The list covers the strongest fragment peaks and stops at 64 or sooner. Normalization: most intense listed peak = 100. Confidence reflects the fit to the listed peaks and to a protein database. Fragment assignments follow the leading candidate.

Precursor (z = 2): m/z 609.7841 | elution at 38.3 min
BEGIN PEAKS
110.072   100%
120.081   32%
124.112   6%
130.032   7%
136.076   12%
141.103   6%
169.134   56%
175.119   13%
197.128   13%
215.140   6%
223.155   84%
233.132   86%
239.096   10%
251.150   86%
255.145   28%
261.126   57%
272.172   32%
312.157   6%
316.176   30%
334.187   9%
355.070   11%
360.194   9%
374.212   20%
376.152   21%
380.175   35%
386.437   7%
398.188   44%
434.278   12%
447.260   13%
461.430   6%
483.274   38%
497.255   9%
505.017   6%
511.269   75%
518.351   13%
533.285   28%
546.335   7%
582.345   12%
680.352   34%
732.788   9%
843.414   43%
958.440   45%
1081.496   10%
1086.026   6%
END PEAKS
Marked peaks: F immonium at 120.08, Y immonium at 136.08, y1 at 175.12, b2-CH4SO at 197.13, a2 at 233.13, y2-NH3 at 255.15, b2 at 261.13, y2 at 272.17, b3-CH4SO at 312.16, b3 at 376.15, y4 at 533.29, y5 at 680.35, y6 at 843.41, y7 at 958.44
Candidate: M[Oxidation]LDYFFNPR
Match confidence: very strong, 99%
Theoretical neutral mass: 1217.5539 Da | Precursor mass error: -0.2 ppm | Explained intensity: 38% | Protein's organism: Pyrococcus furiosus | Precursor neutral mass: 1217.554 Da | Order not shown by the fragments: M1-L2, F6-N7

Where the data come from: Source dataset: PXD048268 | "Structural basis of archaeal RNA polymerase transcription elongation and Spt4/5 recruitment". Species sampled: Pyrococcus furiosus. Structure-function study of archaeal RNA polymerase and Spt4/5 in Pyrococcus furiosus. Affinity purification-mass spectrometry compared His-tagged RNA polymerase (rpoD-tagged strain) pulldowns with a His-tag-only control strain to identify interacting proteins, four replicates each. His-tag pulldown on MagneHis beads from lysed cells, acetone precipitation, SDS-PAGE with 23 gel slices, in-gel trypsin digestion, C18 nanoLC, Q Exactive HF DDA Top30; Mascot-merged results per lane. Sample conditions: material: His-tag affinity eluate from cell lysate; genotype: His-tagged rpoD (RNA polymerase subunit D); treatment: pulldown bait: His-tagged RNA polymerase; time: 12 hours growth; medium: half-strength SME with yeast extract, peptone, pyruvate; setting: 95 °C, anaerobic. Peptides were produced with trypsin as the protease. Data acquired on Q Exactive HF.